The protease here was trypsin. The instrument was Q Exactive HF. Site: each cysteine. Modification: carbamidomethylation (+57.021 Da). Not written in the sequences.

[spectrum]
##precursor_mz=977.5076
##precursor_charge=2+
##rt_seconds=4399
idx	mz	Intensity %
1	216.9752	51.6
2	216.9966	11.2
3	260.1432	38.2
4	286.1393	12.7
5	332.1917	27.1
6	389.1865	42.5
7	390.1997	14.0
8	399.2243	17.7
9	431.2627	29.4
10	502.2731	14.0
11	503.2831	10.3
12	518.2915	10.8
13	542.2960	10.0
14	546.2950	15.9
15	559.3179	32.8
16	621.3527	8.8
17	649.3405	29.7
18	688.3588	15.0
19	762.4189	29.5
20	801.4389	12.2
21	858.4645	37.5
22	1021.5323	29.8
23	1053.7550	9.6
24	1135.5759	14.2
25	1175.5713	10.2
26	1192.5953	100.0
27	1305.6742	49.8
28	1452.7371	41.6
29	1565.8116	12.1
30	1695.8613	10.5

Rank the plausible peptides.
{"MKELFIGNYGLEQVGQK": "99%"}

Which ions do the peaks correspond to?
ion	m/z
b(2)	260.1432
y(3)	332.1917
b(3)	389.1865
internal ELF	390.1997
y(4)	431.2627
b(4)	502.2731
internal ELFI	503.2831
internal KELF	518.2915
y(5)-NH3	542.2960
y(5)	559.3179
b(5)	649.3405
y(6)	688.3588
b(6)	762.4189
y(7)	801.4389
y(8)	858.4645
y(9)	1021.5323
y(10)	1135.5759
y(11)-NH3	1175.5713
y(11)	1192.5953
y(12)	1305.6742
y(13)	1452.7371
y(14)	1565.8116

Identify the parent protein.
Aspartate--tRNA(Asp/Asn) ligase (aspS1, Q8DSG3), residues 1 to 17.

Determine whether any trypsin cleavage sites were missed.
1; cleavage was missed after K2.